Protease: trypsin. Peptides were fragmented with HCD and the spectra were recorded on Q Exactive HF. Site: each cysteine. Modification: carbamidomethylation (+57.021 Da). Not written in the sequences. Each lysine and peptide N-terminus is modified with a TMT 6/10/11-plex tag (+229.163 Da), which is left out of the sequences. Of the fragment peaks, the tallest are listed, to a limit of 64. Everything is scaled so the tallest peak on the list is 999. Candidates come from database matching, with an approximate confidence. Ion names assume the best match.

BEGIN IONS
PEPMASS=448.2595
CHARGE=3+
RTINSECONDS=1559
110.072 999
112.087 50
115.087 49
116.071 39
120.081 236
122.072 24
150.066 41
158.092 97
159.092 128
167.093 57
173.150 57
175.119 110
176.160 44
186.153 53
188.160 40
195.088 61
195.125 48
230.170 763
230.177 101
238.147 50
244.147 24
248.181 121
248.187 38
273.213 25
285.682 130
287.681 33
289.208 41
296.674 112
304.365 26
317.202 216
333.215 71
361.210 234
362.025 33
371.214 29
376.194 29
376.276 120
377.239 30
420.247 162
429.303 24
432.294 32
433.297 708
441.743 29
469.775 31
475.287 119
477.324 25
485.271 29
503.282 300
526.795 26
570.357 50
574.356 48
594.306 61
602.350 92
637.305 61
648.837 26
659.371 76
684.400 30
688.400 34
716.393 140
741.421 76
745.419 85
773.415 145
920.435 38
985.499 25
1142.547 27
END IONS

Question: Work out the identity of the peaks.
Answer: H immonium 110.072, W immonium 159.092, internal-GH-CO 167.093, internal-GH 195.088, cleaved tag 230.170, y3^2 285.682, a1 289.208, b1 317.202, y6^2 371.214, y1 376.276, y2 433.297, a2 475.287, b2-H2O 485.271, b2 503.282, y3 570.357, a3 574.356, b3 602.350, b4 659.371, y5 684.400, a5 688.400, b5 716.393, y6 741.421, a6 745.419, b6 773.415

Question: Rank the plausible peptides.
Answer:
  SWVGGGHGK: high, 99%

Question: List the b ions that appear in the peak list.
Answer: b1, b2, b3, b4, b5 and b6.